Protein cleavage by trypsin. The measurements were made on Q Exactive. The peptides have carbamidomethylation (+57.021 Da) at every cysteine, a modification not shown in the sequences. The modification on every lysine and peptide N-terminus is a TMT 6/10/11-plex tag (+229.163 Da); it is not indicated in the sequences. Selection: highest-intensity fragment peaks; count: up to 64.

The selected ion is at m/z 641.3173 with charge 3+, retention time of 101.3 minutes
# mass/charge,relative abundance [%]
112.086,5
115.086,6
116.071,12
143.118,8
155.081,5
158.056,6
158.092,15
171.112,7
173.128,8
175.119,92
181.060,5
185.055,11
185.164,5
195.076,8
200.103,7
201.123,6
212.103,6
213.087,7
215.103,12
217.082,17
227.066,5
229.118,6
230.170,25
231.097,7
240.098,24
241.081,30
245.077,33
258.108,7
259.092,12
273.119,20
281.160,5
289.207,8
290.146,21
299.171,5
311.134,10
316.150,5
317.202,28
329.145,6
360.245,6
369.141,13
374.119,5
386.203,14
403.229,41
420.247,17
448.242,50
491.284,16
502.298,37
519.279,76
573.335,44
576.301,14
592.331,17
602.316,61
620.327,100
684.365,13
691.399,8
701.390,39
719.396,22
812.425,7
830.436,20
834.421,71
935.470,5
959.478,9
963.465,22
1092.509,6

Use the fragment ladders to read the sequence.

The precursor ion (m/z 641.3173, charge 3+) has a neutral mass of 1920.930 Da.

From a start of water plus a proton (19.018), the y ions read from the C-terminal end:
y1 175.119: +156.101 = R
y2 290.146: +115.027 = D
y3 403.229: +113.083 = L/I
y4 502.298: +99.069 = V
y5 573.335: +71.037 = A
y6 701.390: +128.055 = Q
y7 830.436: +129.046 = E
y8 959.478: +129.042 = E
Last y ion to MH+: 962.46 = an open gap

b series (read from the N-terminus; start 1.007, a proton):
b1 317.202: +316.195 = S with the terminal +229.16
b2 448.242: +131.040 = M
b3 519.279: +71.037 = A
b4 620.327: +101.048 = T
b5 719.396: +99.069 = V
b6 834.421: +115.025 = D
b7 963.465: +129.044 = E
b8 1092.509: +129.044 = E

The sequence assigned to this spectrum is SMATVDEEEQAVLDR, and its computed mass is 1920.930 Da. Telling L from I takes more than these masses.

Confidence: confident
Identified fragments:
175.119  y1
290.146  y2
403.229  y3
502.298  y4
573.335  y5
701.390  y6
830.436  y7
959.478  y8
317.202  b1
448.242  b2
519.279  b3
620.327  b4
719.396  b5
834.421  b6
963.465  b7
1092.509  b8
158.092  y1-NH3
273.119  y2-NH3
386.203  y3-NH3
684.365  y6-NH3
812.425  y7-H2O
602.316  b4-H2O
289.207  a1
420.247  a2
491.284  a3
592.331  a4
691.399  a5
935.470  a7
143.118  int(AV-CO)
171.112  int(AV)
173.128  int(TV-CO)
200.103  int(QA)
201.123  int(TV)
215.103  int(VD)
217.082  int(DE-CO)
227.066  int(DE-H2O)
229.118  int(LD)
231.097  int(EE-CO)
240.098  int(EQ-H2O)
241.081  int(EE-H2O)
245.077  int(DE)
258.108  int(EQ)
259.092  int(EE)
299.171  int(QAV)
311.134  int(EQA-H2O)
316.150  int(TVD)
329.145  int(EQA)
374.119  int(DEE)
112.086  Imm-R-NH3
230.170  whole tag